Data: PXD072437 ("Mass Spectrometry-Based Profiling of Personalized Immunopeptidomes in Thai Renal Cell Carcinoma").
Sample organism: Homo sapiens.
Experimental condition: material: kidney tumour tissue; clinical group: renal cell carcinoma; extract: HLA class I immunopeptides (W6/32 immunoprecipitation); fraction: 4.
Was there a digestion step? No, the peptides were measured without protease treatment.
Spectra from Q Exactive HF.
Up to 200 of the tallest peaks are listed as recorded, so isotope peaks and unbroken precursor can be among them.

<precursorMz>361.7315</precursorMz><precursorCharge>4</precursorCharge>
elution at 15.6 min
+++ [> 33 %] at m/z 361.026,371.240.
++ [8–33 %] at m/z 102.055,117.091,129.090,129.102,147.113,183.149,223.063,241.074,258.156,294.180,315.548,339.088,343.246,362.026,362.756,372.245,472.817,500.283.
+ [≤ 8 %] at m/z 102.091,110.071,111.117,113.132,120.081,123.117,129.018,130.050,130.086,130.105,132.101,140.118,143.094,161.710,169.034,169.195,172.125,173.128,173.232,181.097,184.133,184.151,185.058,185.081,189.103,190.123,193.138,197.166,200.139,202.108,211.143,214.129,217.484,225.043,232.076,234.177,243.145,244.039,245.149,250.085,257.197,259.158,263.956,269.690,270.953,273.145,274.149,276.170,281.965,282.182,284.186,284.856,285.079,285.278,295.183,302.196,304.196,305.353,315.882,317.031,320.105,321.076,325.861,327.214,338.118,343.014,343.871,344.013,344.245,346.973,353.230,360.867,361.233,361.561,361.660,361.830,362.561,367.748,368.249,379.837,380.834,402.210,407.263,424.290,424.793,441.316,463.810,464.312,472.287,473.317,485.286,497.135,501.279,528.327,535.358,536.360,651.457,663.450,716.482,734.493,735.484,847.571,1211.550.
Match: RTLEPLAKKIFK - 99%
Modifications: none
Theoretical neutral mass: 1442.8973 Da
Mass error: -0.3 ppm
Intensity explained: 38%
Bonds covered: 10 of 11
Protein match: Protein CEBPZOS (CEBPZOS, A8MTT3)
Position in protein: 3-14
Measured neutral mass: 1442.897 Da
Fragment ions:
147.113	y1
294.180	y2
407.263	y3
535.358	y4
663.450	y5
734.493	y6
367.748	y6^2+
847.571	y7
424.290	y7^2+
472.817	y8^2+
315.548	y8^3+
258.156	b2
371.240	b3
500.283	b4
129.102	y1-H2O
130.086	y1-NH3
276.170	y2-H2O
528.327	y9-H2O^2+
353.230	b3-H2O
343.246	a3
472.287	a4
282.182	int PLA
441.316	int LAKK
651.457	int PLAKKI
102.055	E immonium
120.081	F immonium
130.105	y1-H2O isotope
259.158	b2 isotope
295.183	y2 isotope
315.882	y8^3+ isotope
368.249	y6^2+ isotope
372.245	b3 isotope
424.793	y7^2+ isotope
473.317	y8^2+ isotope
536.360	y4 isotope